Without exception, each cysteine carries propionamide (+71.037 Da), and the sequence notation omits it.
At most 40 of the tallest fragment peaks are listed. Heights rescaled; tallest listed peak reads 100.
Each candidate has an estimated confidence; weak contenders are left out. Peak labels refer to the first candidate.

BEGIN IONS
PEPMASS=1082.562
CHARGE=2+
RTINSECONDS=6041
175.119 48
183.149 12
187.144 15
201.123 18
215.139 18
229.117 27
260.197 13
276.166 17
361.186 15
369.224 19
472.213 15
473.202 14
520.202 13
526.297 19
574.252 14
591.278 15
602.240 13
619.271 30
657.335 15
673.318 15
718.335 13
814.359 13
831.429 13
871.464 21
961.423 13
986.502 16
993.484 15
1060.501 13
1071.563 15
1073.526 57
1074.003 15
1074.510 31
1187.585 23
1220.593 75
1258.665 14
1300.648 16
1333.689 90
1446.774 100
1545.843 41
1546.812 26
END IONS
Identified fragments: 260.197 [y2 +LK], 526.297 [y4 +HE], 657.335 [y5 +M], 871.464 [y7 +LT], 986.502 [y8 +D], 1073.526 [y9 +S], 1220.593 [y10 +F], 1333.689 [y11 +L], 1446.774 [y12 +I], 1545.843 [y13 +V], 229.117 [b2 +VE], 472.213 [b4 +EN], 619.271 [b5 +F], 718.335 [b6 +V], 831.429 [b7 +I], 602.240 [b5-NH3], 201.123 [a2], 591.278 [a5], 187.144 [internal LT-CO], 215.139 [internal LT], 361.186 [internal NFV], 520.202 [internal EENF]
Putative peptide: VEENFVILFSDLTMHELK (0.99)
Modifications: none | Theoretical neutral mass: 2163.0922 Da | Cleavages seen: 12 of 17 | Protein: Transcription elongation factor SPT5 (SUPT5H, O00267) | Location: 495-512 | Precursor neutral mass: 2163.109 Da | Stretches of unproven order: V1-E2, E3-N4, L12-T13, H15-E16, L17-K18

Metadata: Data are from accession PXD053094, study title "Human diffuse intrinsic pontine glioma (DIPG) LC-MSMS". The sample was sourced from Homo sapiens. The sample: material: anti-Flag immunoprecipitate from whole-cell lysate; extract: Flag affinity pull-down, SDS-PAGE gel bands. For digestion, trypsin was used. Recorded with HCD fragmentation (instrument: Q Exactive HF).